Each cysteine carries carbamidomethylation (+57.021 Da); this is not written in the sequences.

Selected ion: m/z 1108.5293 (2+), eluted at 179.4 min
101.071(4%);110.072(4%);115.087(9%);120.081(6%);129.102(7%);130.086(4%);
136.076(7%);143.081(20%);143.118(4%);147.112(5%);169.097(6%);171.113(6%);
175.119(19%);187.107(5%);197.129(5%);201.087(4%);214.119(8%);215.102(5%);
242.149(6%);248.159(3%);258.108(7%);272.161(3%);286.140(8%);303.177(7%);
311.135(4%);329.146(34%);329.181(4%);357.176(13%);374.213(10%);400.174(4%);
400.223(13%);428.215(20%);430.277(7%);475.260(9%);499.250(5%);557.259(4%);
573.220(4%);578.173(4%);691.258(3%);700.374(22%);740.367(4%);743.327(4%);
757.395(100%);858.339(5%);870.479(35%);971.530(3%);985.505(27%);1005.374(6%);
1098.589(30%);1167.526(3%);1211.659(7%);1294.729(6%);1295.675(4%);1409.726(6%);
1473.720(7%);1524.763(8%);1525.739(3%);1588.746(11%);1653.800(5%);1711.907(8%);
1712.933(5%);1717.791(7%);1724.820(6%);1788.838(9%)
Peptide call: AAADVAEDDM(ox)ILDIGPQTAQR (prob. 99%)
Modifications: oxidation on M10 | Formula: C91H150N26O36S | Calculated monoisotopic mass: 2215.0427 Da | Error: +0.6 ppm | Bond coverage: 18 of 20 | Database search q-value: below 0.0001 | Residues the ladder does not order: P16-Q17
Identified fragments: 101.071 imm. Q; 115.087 a2; 143.081 b2; 143.118 int(VA-CO); 171.113 int(VA); 175.119 y1; 187.107 int(DV-CO); 201.087 int(AE); 214.119 b3; 215.102 int(DV); 258.108 int(AAD); 286.140 int(ADV); 303.177 y2; 311.135 b4-H2O; 329.146 b4; 357.176 int(AADV); 374.213 y3; 428.215 b5; 475.260 y4; 499.250 b6; 700.374 y6; 740.367 y7-NH3; 743.327 b8; 757.395 y7; 858.339 b9; 870.479 y8; 985.505 y9; 1005.374 b10; 1098.589 y10; 1211.659 y11; 1473.720 y13; 1524.763 y14-CH4SO; 1588.746 y14; 1653.800 y15-CH4SO; 1717.791 y15; 1788.838 y16

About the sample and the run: Sample source (organism): Bordetella bronchiseptica. Sample details: material: cells; medium: Stainer-Scholte medium. Enzymatic digestion was performed using trypsin. MS/MS acquired on Q Exactive.